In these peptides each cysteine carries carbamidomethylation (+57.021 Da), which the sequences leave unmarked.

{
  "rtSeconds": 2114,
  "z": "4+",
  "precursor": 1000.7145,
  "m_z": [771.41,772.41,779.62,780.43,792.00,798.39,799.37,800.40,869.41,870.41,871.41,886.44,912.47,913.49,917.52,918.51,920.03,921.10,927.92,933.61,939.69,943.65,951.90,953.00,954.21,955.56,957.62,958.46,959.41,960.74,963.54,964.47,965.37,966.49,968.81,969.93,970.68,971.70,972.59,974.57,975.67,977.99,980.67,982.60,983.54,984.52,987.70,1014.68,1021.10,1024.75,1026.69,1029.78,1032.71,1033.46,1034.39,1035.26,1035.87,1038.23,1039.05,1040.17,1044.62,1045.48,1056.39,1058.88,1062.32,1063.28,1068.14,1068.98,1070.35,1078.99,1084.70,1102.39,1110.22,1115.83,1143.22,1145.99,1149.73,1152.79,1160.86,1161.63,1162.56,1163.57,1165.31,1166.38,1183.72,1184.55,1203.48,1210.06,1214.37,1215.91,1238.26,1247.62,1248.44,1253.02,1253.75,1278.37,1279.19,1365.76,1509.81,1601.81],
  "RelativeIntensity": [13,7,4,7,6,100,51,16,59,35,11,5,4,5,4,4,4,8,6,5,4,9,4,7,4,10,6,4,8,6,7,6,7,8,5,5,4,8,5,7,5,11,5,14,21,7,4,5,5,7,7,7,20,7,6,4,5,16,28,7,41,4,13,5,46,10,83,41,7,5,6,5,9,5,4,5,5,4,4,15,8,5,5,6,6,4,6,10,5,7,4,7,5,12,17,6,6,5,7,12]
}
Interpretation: YEVSKSEMENQEQIEESKEQESSSGGSLAPTVQEPK with an M+1 precursor, probability 50% or YEVSKSEMEN(deam)QEQIEESKEQESSSGGSLAPTVQEPK, probability 15% or YEVSKSEMENQEQ(deam)IEESKEQESSSGGSLAPTVQEPK, probability 10% or YEVSKSEMENQ(deam)EQIEESKEQESSSGGSLAPTVQEPK, probability 10%
Ion assignments for the first candidate: [(798.39, "y7"), (869.41, "y8"), (982.60, "y9"), (1183.72, "y12"), (1068.14, "b29+++"), (1253.75, "y13-NH3"), (799.37, "y7 iso1"), (870.41, "y8 iso1"), (1184.55, "y12 iso1")]

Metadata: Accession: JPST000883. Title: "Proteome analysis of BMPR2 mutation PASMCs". The specimen is from Mus musculus. Recorded for this sample: material: pulmonary artery smooth muscle cells; treatment: hypoxia. Cleaved with trypsin. MS instrument: Orbitrap Fusion ETD. MS2 resolution: low (0.5 m/z tolerance).